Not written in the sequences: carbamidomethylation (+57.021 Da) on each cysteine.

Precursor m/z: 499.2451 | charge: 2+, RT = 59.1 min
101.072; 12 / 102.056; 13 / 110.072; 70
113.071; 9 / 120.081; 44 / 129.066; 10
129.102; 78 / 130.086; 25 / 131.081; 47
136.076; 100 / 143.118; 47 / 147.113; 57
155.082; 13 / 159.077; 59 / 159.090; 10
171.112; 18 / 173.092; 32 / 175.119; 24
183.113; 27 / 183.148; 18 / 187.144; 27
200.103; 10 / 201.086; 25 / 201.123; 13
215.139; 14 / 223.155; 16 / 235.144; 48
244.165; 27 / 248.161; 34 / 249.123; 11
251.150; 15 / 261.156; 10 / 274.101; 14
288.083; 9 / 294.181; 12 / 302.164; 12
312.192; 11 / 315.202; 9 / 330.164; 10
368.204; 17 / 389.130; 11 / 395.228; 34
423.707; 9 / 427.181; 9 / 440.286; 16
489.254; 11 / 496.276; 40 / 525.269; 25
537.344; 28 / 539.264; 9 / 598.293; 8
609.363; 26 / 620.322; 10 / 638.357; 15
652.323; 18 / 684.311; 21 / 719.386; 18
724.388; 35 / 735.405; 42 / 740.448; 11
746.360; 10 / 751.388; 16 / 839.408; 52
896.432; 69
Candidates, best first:
1) TGDDLTFTK - 99%
Mods: none
Molecular formula: C43H68N10O17
Monoisotopic mass: 996.4764 Da
Precursor error: -0.7 ppm
Intensity explained: 40%
Bonds covered: 8 of 8
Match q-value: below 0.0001
Measured neutral mass: 996.476 Da
Order not shown by the fragments: none
Identified fragments:
101.072; 12 <?> / 102.056; 13 <?> / 110.072; 70 <?>
113.071; 9 <?> / 120.081; 44 <imm(F)> / 129.066; 10 <?>
129.102; 78 <y1-H2O> / 130.086; 25 <y1-NH3> / 131.081; 47 <a2>
136.076; 100 <?> / 143.118; 47 <?> / 147.113; 57 <y1>
155.082; 13 <?> / 159.077; 59 <b2> / 159.090; 10 <?>
171.112; 18 <?> / 173.092; 32 <?> / 175.119; 24 <?>
183.113; 27 <?> / 183.148; 18 <?> / 187.144; 27 <?>
200.103; 10 <?> / 201.086; 25 <?> / 201.123; 13 <?>
215.139; 14 <?> / 223.155; 16 <?> / 235.144; 48 <?>
244.165; 27 <?> / 248.161; 34 <y2> / 249.123; 11 <?>
251.150; 15 <?> / 261.156; 10 <?> / 274.101; 14 <b3>
288.083; 9 <GDD internal> / 294.181; 12 <?> / 302.164; 12 <?>
312.192; 11 <?> / 315.202; 9 <?> / 330.164; 10 <DLT internal>
368.204; 17 <?> / 389.130; 11 <b4> / 395.228; 34 <y3>
423.707; 9 <?> / 427.181; 9 <?> / 440.286; 16 <?>
489.254; 11 <?> / 496.276; 40 <y4> / 525.269; 25 <?>
537.344; 28 <?> / 539.264; 9 <?> / 598.293; 8 <?>
609.363; 26 <y5> / 620.322; 10 <?> / 638.357; 15 <?>
652.323; 18 <?> / 684.311; 21 <?> / 719.386; 18 <?>
724.388; 35 <y6> / 735.405; 42 <?> / 740.448; 11 <?>
746.360; 10 <?> / 751.388; 16 <?> / 839.408; 52 <y7>
896.432; 69 <y8>

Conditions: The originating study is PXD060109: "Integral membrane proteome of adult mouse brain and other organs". Species sampled: Mus musculus. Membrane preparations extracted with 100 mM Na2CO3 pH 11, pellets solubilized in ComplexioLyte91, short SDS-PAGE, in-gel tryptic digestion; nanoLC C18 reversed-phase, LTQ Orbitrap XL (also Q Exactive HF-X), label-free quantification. Cleavage enzyme: trypsin.